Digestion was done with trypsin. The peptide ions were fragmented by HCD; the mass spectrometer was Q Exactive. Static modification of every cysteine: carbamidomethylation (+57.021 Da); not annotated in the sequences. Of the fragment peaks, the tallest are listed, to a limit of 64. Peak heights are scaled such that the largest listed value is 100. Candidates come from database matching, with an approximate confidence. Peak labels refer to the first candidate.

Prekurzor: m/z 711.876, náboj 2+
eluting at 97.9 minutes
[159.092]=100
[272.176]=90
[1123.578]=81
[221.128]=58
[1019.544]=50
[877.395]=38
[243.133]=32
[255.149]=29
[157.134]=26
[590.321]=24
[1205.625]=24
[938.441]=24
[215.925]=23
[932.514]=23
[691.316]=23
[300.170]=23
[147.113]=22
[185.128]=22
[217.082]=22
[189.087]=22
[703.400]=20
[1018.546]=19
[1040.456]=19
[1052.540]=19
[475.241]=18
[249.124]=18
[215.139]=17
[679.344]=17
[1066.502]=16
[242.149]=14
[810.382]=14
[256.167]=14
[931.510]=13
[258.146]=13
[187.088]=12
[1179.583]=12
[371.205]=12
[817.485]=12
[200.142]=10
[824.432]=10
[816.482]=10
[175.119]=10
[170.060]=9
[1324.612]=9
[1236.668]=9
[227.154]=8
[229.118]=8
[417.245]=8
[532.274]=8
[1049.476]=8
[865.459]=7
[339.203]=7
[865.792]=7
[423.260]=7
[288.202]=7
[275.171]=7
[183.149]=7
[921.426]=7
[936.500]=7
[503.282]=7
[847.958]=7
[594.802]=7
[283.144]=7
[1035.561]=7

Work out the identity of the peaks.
[(147.113, "y1 +K"), (423.260, "y3 +YI"), (824.432, "y6 +NWT"), (1052.540, "y8 +LD"), (1123.578, "y9 +A"), (1236.668, "y10 +I"), (300.170, "b2 +WI"), (371.205, "b3 +A"), (272.176, "a2"), (159.092, "imm(W)")]

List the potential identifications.
WIALDNWTYIK
Est. probability: 99%
Probably co-isolated: SEWSDLLSDLQK [z=2] - b2 217.082, y2 275.171, y4 503.282, y6 703.400, y7 816.482, y8 931.510, y9 1018.546